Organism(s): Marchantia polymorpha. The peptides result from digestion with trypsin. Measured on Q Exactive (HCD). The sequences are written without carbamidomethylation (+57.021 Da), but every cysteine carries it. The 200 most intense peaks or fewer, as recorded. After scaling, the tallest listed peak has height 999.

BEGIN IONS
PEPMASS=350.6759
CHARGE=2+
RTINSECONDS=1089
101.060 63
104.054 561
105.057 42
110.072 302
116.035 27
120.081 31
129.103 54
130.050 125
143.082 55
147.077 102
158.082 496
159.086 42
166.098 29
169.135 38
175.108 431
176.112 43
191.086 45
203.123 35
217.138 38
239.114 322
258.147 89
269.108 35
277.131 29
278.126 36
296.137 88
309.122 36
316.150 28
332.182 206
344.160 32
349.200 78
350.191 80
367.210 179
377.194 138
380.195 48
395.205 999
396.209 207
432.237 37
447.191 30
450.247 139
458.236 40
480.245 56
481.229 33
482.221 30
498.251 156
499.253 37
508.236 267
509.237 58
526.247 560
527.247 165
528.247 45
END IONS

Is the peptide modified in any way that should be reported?
No modifications to list.

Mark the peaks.
m/z 104.054: immonium M
m/z 105.057: immonium M 13C
m/z 110.072: immonium H
m/z 175.108: y2
m/z 176.112: y2 13C
m/z 239.114: b2
m/z 258.147: internal TGV
m/z 278.126: b3-H2O
m/z 296.137: b3
m/z 367.210: a4
m/z 377.194: b4-H2O
m/z 395.205: b4
m/z 396.209: b4 13C
m/z 498.251: a5
m/z 499.253: a5 13C
m/z 508.236: b5-H2O
m/z 509.237: b5-H2O 13C
m/z 526.247: b5
m/z 527.247: b5 13C
m/z 528.247: b5 13C2

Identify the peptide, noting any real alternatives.
HTGVMVG
Confidence in the match: 0.85

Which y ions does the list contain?
y2.

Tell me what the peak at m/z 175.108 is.
You are looking at y2 at m/z 175.108, which corresponds to the last 2 residues (VG), charge 1+.

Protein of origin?
Actin (AXG93_763s1220, A0A176WPP5), residues 120 to 126; the same sequence is also encoded elsewhere (other genes: 4).